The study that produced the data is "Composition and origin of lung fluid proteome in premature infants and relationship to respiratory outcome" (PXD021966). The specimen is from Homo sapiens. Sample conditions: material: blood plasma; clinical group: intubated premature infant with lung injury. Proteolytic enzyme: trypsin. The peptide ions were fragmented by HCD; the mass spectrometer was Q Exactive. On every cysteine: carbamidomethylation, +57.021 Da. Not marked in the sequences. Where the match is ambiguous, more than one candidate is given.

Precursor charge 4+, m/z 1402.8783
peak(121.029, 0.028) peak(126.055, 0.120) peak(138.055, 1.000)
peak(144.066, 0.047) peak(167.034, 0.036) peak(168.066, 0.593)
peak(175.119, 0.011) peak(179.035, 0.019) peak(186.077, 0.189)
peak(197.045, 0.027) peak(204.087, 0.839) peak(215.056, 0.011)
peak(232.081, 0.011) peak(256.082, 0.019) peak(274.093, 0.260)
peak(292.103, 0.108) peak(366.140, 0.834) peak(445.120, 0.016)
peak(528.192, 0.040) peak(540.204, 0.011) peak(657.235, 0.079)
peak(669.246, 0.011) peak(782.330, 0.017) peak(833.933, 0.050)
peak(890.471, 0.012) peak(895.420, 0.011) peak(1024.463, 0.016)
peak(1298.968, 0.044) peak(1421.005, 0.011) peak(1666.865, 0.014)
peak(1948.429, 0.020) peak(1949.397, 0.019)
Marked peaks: nothing assigned
First choice: none found